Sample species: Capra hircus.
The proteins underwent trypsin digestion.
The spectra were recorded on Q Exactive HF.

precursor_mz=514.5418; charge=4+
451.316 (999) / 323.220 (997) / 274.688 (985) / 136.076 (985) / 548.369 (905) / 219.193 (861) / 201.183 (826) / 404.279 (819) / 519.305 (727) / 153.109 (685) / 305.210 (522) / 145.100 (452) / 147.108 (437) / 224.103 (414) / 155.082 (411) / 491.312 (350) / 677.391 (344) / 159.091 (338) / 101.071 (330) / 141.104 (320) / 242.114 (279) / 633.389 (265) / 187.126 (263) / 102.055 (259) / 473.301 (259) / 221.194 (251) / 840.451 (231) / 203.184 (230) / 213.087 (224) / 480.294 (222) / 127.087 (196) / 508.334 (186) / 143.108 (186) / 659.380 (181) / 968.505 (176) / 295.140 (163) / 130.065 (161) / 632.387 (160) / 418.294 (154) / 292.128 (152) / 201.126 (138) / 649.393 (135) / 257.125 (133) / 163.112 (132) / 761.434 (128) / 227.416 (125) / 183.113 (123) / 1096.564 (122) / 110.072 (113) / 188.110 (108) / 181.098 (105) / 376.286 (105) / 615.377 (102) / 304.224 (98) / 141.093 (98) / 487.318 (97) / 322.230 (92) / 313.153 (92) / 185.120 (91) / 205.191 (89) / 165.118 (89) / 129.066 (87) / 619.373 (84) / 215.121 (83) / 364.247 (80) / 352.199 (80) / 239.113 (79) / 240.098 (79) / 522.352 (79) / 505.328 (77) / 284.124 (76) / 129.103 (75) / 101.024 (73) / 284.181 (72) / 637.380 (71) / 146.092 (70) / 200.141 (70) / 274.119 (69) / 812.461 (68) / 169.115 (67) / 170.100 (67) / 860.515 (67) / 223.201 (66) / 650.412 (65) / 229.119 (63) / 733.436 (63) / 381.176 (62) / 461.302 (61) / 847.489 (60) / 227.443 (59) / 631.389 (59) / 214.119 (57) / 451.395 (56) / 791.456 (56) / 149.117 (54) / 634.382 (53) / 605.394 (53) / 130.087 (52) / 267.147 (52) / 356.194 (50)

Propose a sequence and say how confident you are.
(+304.21)-VSWYQQVPGSAPK(+304.21), probability 99%

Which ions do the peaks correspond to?
y1 = 451.32 | y2²⁺ = 274.69 | imm(Y) = 136.08 | y2 = 548.37 | b1 = 404.28 | intact tag = 305.21 | internal PGS-H2O = 224.10 | b2 = 491.31 | b3 = 677.39 | imm(W) = 159.09 | imm(Q) = 101.07 | internal PGS = 242.11 | b2-H2O = 473.30 | b4 = 840.45 | y7²⁺ = 480.29 | b3-H2O = 659.38 | b5 = 968.51 | a3 = 649.39 | b6 = 1096.56 | a1 = 376.29 | a4 = 812.46 | y6 = 860.52 | internal QQV = 356.19